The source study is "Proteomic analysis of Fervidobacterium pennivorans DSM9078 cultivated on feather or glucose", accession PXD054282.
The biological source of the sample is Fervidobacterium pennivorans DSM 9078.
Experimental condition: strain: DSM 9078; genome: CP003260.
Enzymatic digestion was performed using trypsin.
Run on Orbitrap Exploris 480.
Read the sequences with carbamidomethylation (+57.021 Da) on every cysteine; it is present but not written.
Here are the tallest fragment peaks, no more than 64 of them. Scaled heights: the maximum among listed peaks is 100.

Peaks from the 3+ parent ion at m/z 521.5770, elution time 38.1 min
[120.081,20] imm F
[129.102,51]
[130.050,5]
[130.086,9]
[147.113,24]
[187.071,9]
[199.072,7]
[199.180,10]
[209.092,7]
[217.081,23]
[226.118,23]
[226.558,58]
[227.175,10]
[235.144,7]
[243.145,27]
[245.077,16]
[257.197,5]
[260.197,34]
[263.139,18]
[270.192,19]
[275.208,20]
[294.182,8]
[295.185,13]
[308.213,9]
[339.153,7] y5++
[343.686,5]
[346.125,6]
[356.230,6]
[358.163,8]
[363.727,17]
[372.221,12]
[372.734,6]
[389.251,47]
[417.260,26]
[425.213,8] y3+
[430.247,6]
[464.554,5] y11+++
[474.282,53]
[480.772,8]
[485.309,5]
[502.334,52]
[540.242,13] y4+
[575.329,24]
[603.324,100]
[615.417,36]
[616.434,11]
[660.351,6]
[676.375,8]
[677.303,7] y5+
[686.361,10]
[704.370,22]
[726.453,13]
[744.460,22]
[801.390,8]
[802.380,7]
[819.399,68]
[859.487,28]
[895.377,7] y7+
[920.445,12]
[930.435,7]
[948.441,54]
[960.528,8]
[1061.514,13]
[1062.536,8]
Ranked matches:
  NGHFVLSMHDYSR (90%)
Mods: none
Formula: C68H99N21O20S
Matched intensity: 6%
Backbone bonds with an ion: 5 of 12
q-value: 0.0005
Organism: Fervidobacterium pennivorans
Order not fixed by the main ion series: N1-G2, H3-L6, S7-M8, Y11-R13
Another precursor seems to contribute: RIFGETDELINKK (3+), giving y1+ 147.11, b2+ 270.19, y2+ 275.21, y3+ 389.25, b3+ 417.26, b4+ 474.28, y4+ 502.33, b5+ 603.32, y5+ 615.42, b6+ 704.37, y6+ 744.46, b7+ 819.40, y7+ 859.49, b8+ 948.44